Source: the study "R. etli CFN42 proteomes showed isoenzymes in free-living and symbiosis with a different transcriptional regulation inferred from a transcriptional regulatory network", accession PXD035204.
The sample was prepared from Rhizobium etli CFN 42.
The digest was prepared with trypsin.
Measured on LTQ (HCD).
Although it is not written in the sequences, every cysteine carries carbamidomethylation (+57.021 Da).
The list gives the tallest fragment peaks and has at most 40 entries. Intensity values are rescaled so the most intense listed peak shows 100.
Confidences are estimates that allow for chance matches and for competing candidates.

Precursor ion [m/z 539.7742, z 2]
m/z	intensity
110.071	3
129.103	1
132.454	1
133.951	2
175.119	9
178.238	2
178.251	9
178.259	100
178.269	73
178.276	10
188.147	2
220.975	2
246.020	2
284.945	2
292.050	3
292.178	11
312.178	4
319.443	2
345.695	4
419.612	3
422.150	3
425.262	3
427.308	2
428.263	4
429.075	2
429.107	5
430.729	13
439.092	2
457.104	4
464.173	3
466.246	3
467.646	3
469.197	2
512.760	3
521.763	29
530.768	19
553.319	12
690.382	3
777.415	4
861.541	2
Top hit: EATSHQLHR (0.99)
Mods: none | Chemical formula: C44H71N17O15 | Theoretical neutral mass: 1077.5316 Da | Precursor error: +2.1 ppm | Intensity explained: 21% | Cleavages seen: 6 of 8 | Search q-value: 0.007 | Species: Rhizobium etli | Precursor neutral mass: 1077.534 Da | Order not fixed by the main ion series: E1-T3
Peaks accounted for:
H immonium: 110.071
y1: 175.119
y2: 312.178
y5 2+: 345.695
y3: 425.262
y7-H2O 2+: 430.729
y8-H2O 2+: 466.246
parent-H2O 2+: 530.768
y4: 553.319
y5: 690.382
y6: 777.415